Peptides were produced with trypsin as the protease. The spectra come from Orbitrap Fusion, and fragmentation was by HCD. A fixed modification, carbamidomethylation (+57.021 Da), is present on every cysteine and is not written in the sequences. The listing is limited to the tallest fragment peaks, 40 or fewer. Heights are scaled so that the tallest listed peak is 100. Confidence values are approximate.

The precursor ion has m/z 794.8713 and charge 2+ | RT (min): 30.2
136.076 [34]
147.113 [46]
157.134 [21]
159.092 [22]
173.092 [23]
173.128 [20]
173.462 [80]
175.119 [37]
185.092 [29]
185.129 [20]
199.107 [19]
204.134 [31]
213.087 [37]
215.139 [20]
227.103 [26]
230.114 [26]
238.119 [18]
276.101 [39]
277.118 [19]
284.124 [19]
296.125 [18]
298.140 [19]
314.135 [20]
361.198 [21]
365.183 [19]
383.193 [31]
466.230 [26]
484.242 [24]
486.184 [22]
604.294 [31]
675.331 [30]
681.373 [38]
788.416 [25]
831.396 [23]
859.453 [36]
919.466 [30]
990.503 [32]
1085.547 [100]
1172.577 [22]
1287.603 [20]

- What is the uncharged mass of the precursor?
  1587.728 Da, calculated as (m/z − 1.00728) × 2.

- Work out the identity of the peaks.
  147.113 y1, 604.294 y6, 675.331 y7, 788.416 y8, 859.453 y9, 1085.547 y11, 1172.577 y12, 1287.603 y13, 213.087 b2-H2O, 284.124 b3-H2O, 486.184 b5-H2O, 296.125 SPE-H2O internal, 298.140 PEA internal, 314.135 SPE internal

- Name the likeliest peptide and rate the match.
  1. ETADSPEALAGDDAVK (confidence 0.99)

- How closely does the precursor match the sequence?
  The computed m/z is 794.8705; the error is therefore +1.0 ppm.

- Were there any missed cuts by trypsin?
  It has none.

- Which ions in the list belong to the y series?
  y1, y6, y7, y8, y9, y11, y12 and y13.

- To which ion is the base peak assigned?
  What appears at m/z 1085.547 is y11, namely the last 11 residues (PEALAGDDAVK), charge 1+.